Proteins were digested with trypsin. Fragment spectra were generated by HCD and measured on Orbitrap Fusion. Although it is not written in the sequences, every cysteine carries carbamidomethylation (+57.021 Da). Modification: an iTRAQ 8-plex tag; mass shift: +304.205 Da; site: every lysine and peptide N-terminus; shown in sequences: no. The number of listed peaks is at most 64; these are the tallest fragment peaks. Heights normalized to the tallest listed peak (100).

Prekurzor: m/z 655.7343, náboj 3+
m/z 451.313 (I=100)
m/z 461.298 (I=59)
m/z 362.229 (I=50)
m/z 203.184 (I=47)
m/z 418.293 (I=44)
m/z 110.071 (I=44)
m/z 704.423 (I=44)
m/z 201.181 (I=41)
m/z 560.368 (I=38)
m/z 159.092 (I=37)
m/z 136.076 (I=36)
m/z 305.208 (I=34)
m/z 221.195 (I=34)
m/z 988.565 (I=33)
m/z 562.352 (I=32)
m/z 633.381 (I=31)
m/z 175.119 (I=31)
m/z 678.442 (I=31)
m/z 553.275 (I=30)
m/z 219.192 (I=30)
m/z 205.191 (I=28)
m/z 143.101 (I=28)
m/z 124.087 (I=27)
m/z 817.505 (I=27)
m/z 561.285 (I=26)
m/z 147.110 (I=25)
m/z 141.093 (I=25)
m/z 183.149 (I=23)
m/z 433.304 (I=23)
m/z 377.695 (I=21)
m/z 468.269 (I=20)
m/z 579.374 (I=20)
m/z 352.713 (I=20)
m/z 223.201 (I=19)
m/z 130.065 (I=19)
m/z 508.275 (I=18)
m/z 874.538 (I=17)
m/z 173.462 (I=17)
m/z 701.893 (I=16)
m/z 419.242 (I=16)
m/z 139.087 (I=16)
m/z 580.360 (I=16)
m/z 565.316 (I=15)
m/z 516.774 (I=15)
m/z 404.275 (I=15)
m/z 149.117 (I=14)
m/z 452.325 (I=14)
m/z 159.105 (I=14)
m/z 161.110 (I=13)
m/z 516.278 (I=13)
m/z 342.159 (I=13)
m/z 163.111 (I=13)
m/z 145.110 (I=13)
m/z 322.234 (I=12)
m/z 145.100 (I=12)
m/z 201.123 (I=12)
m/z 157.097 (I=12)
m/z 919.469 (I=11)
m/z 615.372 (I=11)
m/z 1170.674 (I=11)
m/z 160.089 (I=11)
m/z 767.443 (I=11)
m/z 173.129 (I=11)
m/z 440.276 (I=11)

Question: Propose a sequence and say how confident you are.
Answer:
#1 LSQALGNVTVVQK	99%

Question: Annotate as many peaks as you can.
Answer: y1 = 451.31, y2 = 579.37, y3 = 678.44, b1 = 418.29, b3 = 633.38, b4 = 704.42, b5 = 817.51, b6 = 874.54, b7 = 988.57, y1-H2O = 433.30, y2-NH3 = 562.35, b3-H2O = 615.37, b9-H2O = 1170.67

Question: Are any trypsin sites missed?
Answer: Zero.

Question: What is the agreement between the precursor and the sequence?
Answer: Error in ppm: -3.5 (calculated m/z 655.7366).